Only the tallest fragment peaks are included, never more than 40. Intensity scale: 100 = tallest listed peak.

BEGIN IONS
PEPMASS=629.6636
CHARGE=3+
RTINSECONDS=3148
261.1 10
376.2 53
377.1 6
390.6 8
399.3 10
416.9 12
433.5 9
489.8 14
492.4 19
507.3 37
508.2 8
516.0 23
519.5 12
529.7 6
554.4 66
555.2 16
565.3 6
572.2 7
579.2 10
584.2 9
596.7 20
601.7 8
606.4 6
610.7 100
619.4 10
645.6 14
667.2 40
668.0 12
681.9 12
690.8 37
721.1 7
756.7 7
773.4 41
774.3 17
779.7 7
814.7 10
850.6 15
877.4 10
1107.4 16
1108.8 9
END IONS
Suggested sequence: (+229.16)-GIEGTYQELC(+57.02)MK(+229.16)
Chance of being right: 99%
Formula: C76[13C]8H137N17[15N]2O25S2; Share of listed intensity explained: 59%; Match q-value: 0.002; Protein match: Long-chain-fatty-acid--CoA ligase 6 (Acsl6, Q91WC3); Position in protein: 616-627; Protein's organism: Mus musculus
Assigned peaks:
376.2: y1
507.3: y2
667.2: y3
390.6: y4++
519.5: y6++
489.8: b7++
1107.4: b8
554.4: b8++
610.7: b9++
690.8: b10++
756.7: b11++
416.9: b6-H2O++
601.7: b9-H2O++
681.9: b10-H2O++
377.1: y1 M+1
508.2: y2 M+1

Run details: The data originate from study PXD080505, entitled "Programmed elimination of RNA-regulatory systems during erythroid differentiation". Species listed for the study: Homo sapiens and Mus musculus. Sample conditions: material: sorted blood reticulocytes; method: TMT multiplexed, SPS-MS3 with FAIMS; fraction: BPRP fraction 04. enzyme=trypsin. MS2 fragmentation method: CID. Fragment m/z values are accurate only to about 0.5.